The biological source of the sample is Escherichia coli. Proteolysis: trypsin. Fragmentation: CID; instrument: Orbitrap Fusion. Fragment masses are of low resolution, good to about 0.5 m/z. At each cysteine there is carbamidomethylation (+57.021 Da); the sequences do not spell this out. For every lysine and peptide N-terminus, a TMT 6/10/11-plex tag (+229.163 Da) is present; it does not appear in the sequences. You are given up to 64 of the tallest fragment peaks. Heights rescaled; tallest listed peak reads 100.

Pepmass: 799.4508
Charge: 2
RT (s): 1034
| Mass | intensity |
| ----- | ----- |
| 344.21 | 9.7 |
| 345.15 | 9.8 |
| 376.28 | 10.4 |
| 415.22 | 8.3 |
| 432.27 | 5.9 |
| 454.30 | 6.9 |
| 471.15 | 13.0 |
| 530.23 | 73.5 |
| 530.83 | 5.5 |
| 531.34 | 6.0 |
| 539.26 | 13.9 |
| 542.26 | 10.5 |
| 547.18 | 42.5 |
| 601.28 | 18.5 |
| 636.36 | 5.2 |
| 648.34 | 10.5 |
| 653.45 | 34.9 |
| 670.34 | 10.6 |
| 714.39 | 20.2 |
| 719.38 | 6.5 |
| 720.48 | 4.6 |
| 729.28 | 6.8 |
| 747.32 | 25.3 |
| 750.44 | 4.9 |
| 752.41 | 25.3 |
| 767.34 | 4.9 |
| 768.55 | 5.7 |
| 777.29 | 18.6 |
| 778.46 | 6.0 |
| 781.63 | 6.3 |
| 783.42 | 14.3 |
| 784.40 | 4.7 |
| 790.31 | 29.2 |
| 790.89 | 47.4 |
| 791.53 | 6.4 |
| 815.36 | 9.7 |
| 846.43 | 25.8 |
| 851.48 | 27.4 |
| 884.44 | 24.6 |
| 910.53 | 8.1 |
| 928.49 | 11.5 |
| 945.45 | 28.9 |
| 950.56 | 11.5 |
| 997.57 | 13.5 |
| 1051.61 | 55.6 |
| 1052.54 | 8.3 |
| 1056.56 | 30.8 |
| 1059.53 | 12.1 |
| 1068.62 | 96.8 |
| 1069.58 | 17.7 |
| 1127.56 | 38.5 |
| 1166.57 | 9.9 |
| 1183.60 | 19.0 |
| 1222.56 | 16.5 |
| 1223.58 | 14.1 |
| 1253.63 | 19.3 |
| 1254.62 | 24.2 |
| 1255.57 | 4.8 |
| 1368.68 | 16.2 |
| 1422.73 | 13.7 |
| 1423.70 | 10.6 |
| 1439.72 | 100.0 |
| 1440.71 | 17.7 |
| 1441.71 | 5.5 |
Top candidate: NADALTLQAPAQR, probability 99%
Precursor mass error: +5.2 ppm
Explained intensity: 45%
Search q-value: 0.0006
Protein: Glucose-1-phosphatase (agp, P19926)
Residues: 371-383
Taxon: Escherichia coli
Measured neutral mass: 1596.887 Da
Residues the ladder does not order: P10-R13
Ions assigned: 344.21 [b1]; 415.22 [b2]; 454.30 [y4-NH3]; 471.15 [y4]; 530.23 [b3]; 542.26 [y5]; 601.28 [b4]; 670.34 [y6]; 714.39 [b5]; 783.42 [y7]; 784.40 [y7 13C]; 790.89 [precursor-H2O^2+]; 815.36 [b6]; 884.44 [y8]; 910.53 [b7-H2O]; 928.49 [b7]; 997.57 [y9]; 1056.56 [b8]; 1068.62 [y10]; 1069.58 [y10 13C]; 1127.56 [b9]; 1166.57 [y11-NH3]; 1183.60 [y11]; 1254.62 [y12]; 1255.57 [y12 13C]